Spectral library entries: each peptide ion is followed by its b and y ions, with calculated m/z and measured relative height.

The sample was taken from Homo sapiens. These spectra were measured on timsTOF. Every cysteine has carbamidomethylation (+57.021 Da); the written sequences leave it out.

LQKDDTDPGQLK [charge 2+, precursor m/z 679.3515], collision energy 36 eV
242.15:454 (b2)
388.26:221 (y3)
445.28:346 (y4)
542.33:999 (y5)
600.30:287 (b5)
657.36:308 (y6)
701.35:42 (b6)
758.40:233 (y7)
816.37:221 (b7)
873.43:104 (y8)
988.46:350 (y9)
1116.55:266 (y10)

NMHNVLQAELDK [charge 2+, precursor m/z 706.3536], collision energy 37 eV
375.22:369 (y3)
383.15:639 (b3)
504.27:516 (y4)
575.30:999 (y5)
596.26:679 (b5)
703.36:941 (y6)
709.35:557 (b6)
816.45:344 (y7)
915.51:712 (y8)
1029.56:82 (y9)
1037.48:500 (b9)
1166.62:418 (y10)

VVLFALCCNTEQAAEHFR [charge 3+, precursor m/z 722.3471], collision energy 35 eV
312.23:230 (b3)
322.19:516 (y2)
459.25:226 (y3)
530.33:83 (b5)
588.29:290 (y4)
659.33:322 (y5)
730.36:553 (y6)
761.81:741 (y12^2+)
818.35:999 (y13^2+)
853.87:433 (y14^2+)
858.42:345 (y7)
927.41:543 (y15^2+)
983.95:543 (y16^2+)
987.46:313 (y8)
1033.48:226 (y17^2+)
1088.51:124 (y9)
1202.55:101 (y10)
1362.59:180 (y11)

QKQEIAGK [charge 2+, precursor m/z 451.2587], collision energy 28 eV
204.13:876 (y2)
257.16:911 (b2)
514.26:403 (b4)
517.30:955 (y5)
627.35:456 (b5)
645.36:789 (y6)
698.38:228 (b6)
755.40:543 (b7)
773.45:999 (y7)

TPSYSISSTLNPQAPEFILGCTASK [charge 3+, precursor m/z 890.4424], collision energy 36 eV
286.14:244 (b3)
536.24:823 (b5)
566.26:625 (y5)
611.81:442 (y11^2+)
623.28:808 (y6)
647.33:862 (y12^2+)
649.32:435 (b6)
736.35:336 (b7)
736.37:290 (y7)
759.88:618 (y14^2+)
823.38:999 (b8)
849.45:442 (y8)
924.43:739 (b9)
996.52:579 (y9)
1037.52:343 (b10)
1151.56:854 (b11)
1222.61:343 (y11)
1293.65:313 (y12)
1447.71:84 (b14)

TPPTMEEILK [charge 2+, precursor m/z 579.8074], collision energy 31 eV
296.16:567 (b3)
397.21:310 (b4)
631.37:655 (y5)
786.33:142 (b7)
863.45:405 (y7)
960.51:999 (y8)

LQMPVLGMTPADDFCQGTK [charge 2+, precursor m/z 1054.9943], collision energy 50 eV
242.15:823 (b2)
305.18:564 (y3)
470.24:435 (b4)
569.31:999 (b5)
593.27:646 (y5)
682.40:940 (b6)
739.42:717 (b7)
740.34:576 (y6)
970.39:259 (y8)
971.51:118 (b9)
1138.48:576 (y10)
1239.53:118 (y11)
1254.62:705 (b12)
1427.59:118 (y13)
1540.68:576 (y14)

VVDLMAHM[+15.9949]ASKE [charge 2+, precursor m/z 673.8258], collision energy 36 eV
276.16:558 (y2)
314.17:999 (b3)
363.19:525 (y3)
427.26:511 (b4)
434.22:916 (y4)
558.30:214 (b5)
581.26:251 (y5)
629.33:265 (b6)
718.32:349 (y6)
766.39:251 (b7)
789.36:651 (y7)
913.43:502 (b8)
920.40:330 (y8)
984.46:200 (b9)
1033.48:572 (y9)
1071.50:214 (b10)
1148.51:525 (y10)

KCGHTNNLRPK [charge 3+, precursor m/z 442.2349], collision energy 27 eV
244.17:178 (y2)
400.27:328 (y3)
483.21:348 (b4)
490.28:415 (y8^2+)
513.35:999 (y4)
584.26:407 (b5)
589.80:545 (b10^2+)
598.80:470 (y10^2+)
627.39:399 (y5)
741.44:217 (y6)
842.48:194 (y7)
979.54:241 (y8)

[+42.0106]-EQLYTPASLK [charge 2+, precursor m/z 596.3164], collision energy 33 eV
300.12:524 (b2)
413.20:972 (b3)
576.27:999 (b4)
616.37:935 (y6)
779.43:433 (y7)
892.51:333 (y8)

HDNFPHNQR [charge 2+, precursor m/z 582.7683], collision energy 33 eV
253.09:462 (b2)
367.14:528 (b3)
417.22:669 (y3)
514.20:190 (b4)
554.28:198 (y4)
611.26:355 (b5)
651.33:999 (y5)
798.40:322 (y6)
862.36:215 (b7)
912.44:512 (y7)
1027.47:446 (y8)

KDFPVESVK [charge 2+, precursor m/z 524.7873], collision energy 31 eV
244.13:329 (b2)
333.21:159 (y3)
391.20:170 (b3)
462.26:405 (y4)
488.25:231 (b4)
587.32:235 (b5)
658.38:999 (y6)
716.36:197 (b6)
803.39:201 (b7)
805.45:526 (y7)
902.46:42 (b8)
920.47:76 (y8)

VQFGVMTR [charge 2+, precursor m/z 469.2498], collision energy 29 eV
407.21:250 (y3)
506.28:184 (y4)
563.30:562 (y5)
710.37:999 (y6)
838.42:198 (y7)